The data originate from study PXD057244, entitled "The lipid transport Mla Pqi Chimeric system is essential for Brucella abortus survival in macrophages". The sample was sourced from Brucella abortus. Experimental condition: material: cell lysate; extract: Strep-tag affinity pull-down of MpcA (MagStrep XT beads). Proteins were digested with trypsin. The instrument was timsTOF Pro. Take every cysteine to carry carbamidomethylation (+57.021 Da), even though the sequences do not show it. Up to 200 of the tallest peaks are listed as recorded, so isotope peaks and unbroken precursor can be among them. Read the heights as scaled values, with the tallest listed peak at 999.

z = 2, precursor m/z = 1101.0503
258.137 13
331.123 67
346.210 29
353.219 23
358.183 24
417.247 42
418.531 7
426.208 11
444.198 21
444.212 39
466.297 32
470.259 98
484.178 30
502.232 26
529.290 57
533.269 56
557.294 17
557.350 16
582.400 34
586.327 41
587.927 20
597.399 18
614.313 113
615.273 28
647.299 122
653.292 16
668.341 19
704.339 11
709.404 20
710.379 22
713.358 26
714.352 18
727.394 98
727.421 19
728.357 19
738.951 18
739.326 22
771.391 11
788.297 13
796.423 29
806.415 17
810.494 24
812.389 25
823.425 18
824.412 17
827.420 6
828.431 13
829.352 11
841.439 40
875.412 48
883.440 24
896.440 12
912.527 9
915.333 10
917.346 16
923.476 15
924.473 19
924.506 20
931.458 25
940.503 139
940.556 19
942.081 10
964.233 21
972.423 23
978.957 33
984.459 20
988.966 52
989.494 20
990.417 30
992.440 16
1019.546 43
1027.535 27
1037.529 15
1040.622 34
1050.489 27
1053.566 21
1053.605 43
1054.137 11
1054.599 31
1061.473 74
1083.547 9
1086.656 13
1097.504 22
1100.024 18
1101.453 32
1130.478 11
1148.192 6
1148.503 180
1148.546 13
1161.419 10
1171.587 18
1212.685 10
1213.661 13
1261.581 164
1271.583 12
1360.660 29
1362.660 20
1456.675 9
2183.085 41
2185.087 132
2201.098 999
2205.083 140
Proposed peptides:
1. IINESGLNVISADDLDDAAQK - 99%
Formula: C92H153N25O37 | Theoretical neutral mass: 2200.0859 Da | Bonds covered: 12 of 20 | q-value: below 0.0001 | Neutral mass: 2200.086 Da | Order taken from the database: I1-E4, A12-D13, D14-L15, A19-K21
Peak annotations:
346.21  y3
417.25  y4
647.30  y6
875.41  y8
1061.47  y10
1148.50  y11
1261.58  y12
1360.66  y13
470.26  b4
557.29  b5
614.31  b6
727.39  b7
841.44  b8
940.50  b9
1053.61  b10
972.42  y9-H2O
1130.48  y11-H2O
1456.68  y14-H2O
978.96  y19-H2O^2
710.38  b7-NH3
823.43  b8-H2O
824.41  b8-NH3
923.48  b9-NH3
2201.10  precursor
331.12  internal NES
444.21  internal INES